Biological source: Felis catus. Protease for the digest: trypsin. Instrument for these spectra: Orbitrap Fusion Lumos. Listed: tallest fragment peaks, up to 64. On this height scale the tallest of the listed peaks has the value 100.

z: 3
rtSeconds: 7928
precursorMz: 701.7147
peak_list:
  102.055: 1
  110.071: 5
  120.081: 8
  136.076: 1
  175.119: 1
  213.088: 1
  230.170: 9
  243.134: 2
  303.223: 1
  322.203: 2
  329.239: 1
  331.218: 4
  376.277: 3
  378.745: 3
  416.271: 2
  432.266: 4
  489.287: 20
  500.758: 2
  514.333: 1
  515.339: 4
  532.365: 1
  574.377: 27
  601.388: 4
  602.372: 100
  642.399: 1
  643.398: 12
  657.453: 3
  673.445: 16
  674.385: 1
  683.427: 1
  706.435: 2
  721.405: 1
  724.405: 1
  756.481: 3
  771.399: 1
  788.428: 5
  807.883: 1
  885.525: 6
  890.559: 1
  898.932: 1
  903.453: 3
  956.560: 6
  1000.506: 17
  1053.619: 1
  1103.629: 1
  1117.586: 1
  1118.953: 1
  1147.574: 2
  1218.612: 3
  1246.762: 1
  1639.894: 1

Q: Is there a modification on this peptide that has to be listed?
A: Yes. On the peptide: a TMT 6/10/11-plex tag on the N-terminus.

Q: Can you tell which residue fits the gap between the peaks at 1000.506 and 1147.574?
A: The gap is 147.068, which matches phenylalanine (F), residue mass 147.068.

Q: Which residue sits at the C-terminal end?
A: Arginine [R].

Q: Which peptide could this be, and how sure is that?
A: (+229.16)-VSVQLEAFPDNSAELVR
Probability correct: 0.99
Alternative assignments: n/a

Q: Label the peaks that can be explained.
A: 1000.506 is y9, 643.398 is b4, 230.170 is tag ion, 120.081 is imm F, 885.525 is b6, 956.560 is b7, 788.428 is y7, 515.339 is b3, 756.481 is b5, 1218.612 is y11, 903.453 is y8, 1147.574 is y10, 416.271 is b2, 500.758 is y9^2+, 175.119 is y1, 1103.629 is b8, 771.399 is y7-NH3, 329.239 is b1, 674.385 is y6, 102.055 is imm E

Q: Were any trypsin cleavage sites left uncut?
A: There are none.

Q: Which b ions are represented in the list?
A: b1, b2, b3, b4, b5, b6, b7 and b8.

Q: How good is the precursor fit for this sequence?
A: Calc. m/z 701.7143, error +0.6 ppm.